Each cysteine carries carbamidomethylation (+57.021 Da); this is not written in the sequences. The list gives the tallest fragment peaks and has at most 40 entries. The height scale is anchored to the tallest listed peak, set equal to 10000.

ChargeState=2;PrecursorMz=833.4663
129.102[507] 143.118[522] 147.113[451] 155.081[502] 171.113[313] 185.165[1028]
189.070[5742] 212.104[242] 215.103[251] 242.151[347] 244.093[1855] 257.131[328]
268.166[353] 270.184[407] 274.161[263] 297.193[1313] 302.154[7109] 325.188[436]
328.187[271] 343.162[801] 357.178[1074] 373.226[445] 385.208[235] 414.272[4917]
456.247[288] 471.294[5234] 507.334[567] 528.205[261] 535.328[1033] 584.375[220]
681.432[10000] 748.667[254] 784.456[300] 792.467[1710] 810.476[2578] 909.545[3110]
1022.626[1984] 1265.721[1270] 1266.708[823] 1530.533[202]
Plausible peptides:
* MGLVDQLVEPLGPGIK, 99%
Calculated mass: 1664.9171 Da | Mass error: +0.6 ppm | Matched intensity: 91% | Cleavages seen: 11 of 15 | Organism: Mus musculus | Order taken from the database: M1-G2, D5-Q6, P13-I15
Peak labels:
  129.102 y1-H2O
  143.118 internal GL-CO
  147.113 y1
  155.081 internal GP
  171.113 internal GL
  189.070 b2
  212.104 internal GPG
  215.103 internal VD
  242.151 internal QL
  244.093 internal DQ
  268.166 internal PLG
  270.184 internal GLV
  274.161 a3
  302.154 b3
  325.188 internal LGPG
  328.187 internal LVD
  343.162 internal VDQ
  357.178 internal DQL
  385.208 internal GLVD
  414.272 y4
  456.247 internal LVDQ
  471.294 y5
  535.328 internal PLGPGI
  584.375 y6
  681.432 y7
  792.467 y8-H2O
  810.476 y8
  909.545 y9
  1022.626 y10
  1265.721 y12

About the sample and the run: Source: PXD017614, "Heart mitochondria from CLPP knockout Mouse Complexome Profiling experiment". Species: Mus musculus. Conditions of this sample: material: heart mitochondria; extract: digitonin, BN-PAGE gel slices. Protein cleavage by trypsin. What were the spectra measured on? Q Exactive. Fragment peaks have been charge-reduced to 1+ wherever their charge could be determined.